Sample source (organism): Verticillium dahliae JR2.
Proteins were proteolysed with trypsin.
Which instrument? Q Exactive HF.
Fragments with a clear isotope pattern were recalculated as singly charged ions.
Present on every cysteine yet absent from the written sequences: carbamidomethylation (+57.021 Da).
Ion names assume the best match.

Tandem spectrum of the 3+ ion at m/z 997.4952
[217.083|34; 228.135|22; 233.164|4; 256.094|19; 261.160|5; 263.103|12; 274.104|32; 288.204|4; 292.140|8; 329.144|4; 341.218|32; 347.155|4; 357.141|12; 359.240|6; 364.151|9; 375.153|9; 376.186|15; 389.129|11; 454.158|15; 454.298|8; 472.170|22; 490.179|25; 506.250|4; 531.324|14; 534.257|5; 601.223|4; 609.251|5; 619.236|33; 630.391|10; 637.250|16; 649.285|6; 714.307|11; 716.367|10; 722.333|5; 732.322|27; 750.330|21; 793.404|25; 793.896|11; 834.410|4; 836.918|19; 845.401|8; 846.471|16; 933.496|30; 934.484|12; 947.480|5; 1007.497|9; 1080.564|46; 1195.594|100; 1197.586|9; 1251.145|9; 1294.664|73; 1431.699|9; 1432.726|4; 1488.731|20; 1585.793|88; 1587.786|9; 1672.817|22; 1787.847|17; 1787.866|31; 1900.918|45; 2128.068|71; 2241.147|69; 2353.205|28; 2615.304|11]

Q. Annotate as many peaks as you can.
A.
  288.20 y2
  359.24 y3
  531.32 y5
  630.39 y6
  846.47 y8
  933.50 y9
  1080.56 y10
  1195.59 y11
  1294.66 y12
  1431.70 y13
  716.37 y13^2
  1488.73 y14
  1585.79 y15
  793.40 y15^2
  1672.82 y16
  836.92 y16^2
  1787.85 y17
  1900.92 y18
  1007.50 y19^2
  2128.07 y20
  2241.15 y21
  1251.15 y23^2
  217.08 b2
  274.10 b3
  375.15 b4
  490.18 b5
  637.25 b6
  750.33 b7
  256.09 b3-H2O
  357.14 b4-H2O
  472.17 b5-H2O
  619.24 b6-H2O
  732.32 b7-H2O
  845.40 b8-H2O
  347.16 a4
  609.25 a6
  722.33 a7
  228.14 internal IN
  233.16 internal FL-CO
  261.16 internal FL
  263.10 internal DF
  292.14 internal PGH
  341.22 internal LIN
  364.15 internal TDF
  376.19 internal DFL
  389.13 internal DGTD

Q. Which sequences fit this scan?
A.
1. TDGTDFLINLIDSPGHVDFSSEVTAALR (confidence 0.99)

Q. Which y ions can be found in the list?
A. y2, y3, y5, y6, y8, y9, y10, y11, y12, y13, y14, y15, y16, y17, y18, y19, y20, y21 and y23.

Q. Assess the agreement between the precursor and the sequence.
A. The calculated m/z equals 997.4962; accordingly, the error equals -1.0 ppm.

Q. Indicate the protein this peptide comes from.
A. Elongation factor 2 (BJF96_g2398, A0A2J8CTE7), residues 95 to 122.

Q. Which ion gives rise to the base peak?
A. Peak m/z 1195.594 -> y11: the last 11 residues (DFSSEVTAALR), charge 1+.